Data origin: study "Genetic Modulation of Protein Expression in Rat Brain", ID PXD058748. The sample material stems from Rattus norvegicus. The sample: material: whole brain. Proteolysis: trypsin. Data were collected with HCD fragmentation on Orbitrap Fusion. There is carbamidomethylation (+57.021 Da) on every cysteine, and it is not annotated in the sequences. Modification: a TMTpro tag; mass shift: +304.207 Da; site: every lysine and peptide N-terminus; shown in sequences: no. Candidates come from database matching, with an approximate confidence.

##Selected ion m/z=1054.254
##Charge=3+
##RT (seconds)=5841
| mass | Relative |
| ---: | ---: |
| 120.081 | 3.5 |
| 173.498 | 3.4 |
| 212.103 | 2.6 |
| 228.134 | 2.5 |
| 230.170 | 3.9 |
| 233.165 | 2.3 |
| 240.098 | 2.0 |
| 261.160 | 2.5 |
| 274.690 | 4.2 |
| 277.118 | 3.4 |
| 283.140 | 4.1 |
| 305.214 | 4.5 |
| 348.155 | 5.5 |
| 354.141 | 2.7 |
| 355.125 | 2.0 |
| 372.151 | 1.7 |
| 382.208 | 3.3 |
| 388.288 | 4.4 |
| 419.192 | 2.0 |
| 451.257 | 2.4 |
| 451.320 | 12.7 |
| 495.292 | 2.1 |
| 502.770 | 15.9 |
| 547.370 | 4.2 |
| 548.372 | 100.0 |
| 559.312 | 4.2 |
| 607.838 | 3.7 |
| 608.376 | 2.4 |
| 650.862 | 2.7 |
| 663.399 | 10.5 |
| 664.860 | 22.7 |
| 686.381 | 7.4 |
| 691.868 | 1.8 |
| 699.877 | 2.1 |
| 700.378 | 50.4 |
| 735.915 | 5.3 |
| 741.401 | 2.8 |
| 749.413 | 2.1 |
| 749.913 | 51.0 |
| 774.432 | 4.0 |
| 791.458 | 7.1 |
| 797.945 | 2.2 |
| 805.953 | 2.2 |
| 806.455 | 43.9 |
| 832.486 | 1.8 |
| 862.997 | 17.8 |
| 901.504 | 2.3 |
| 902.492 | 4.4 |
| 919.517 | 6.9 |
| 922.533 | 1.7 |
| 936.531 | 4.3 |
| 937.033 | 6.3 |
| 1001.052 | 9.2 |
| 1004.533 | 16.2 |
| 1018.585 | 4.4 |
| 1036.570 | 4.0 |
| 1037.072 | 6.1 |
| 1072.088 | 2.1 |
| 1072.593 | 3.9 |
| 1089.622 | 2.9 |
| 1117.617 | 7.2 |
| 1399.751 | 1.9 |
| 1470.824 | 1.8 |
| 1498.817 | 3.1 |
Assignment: RLEEGDLPNAVLLFEAAVQQDPK (near certain, 99%)
PTMs: only the fixed ones; Intensity explained: 91%; Backbone bonds with an ion: 18 of 22; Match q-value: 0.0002; Source protein: Peroxisomal targeting signal 1 receptor (Pex5, Q2M2R8); Residues: 346-368; Protein's organism: Rattus norvegicus
Peak labels: 120.081 (imm. F); 212.103 (internal PN); 228.134 (internal VQ); 233.165 (internal LF-CO); 261.160 (internal LF); 274.690 (y2 2+); 277.118 (internal FE); 283.140 (internal PNA); 305.214 (intact tag); 348.155 (internal FEA); 372.151 (internal QQD); 382.208 (internal PNAV); 419.192 (internal FEAA); 451.257 (y5-H2O 2+); 451.320 (y1); 495.292 (internal PNAVL); 502.770 (b6 2+); 548.372 (y2); 559.312 (b7 2+); 607.838 (b8 2+); 608.376 (internal PNAVLL); 663.399 (y3); 664.860 (b9 2+); 691.868 (b10-NH3 2+); 700.378 (b10 2+); 741.401 (b11-NH3 2+); 749.913 (b11 2+); 774.432 (y4-NH3); 791.458 (y4); 797.945 (b12-NH3 2+); 806.455 (b12 2+); 832.486 (b4); 862.997 (b13 2+); 901.504 (y5-H2O); 902.492 (y5-NH3); 919.517 (y5); 936.531 (b14 2+); 937.033 (b14 2+ iso1); 1001.052 (b15 2+); 1004.533 (b6); 1018.585 (y6); 1036.570 (b16 2+); 1037.072 (b16 2+ iso1); 1072.088 (b17 2+); 1072.593 (y7-NH3); 1089.622 (y7); 1117.617 (b7); 1399.751 (b10); 1470.824 (a11); 1498.817 (b11)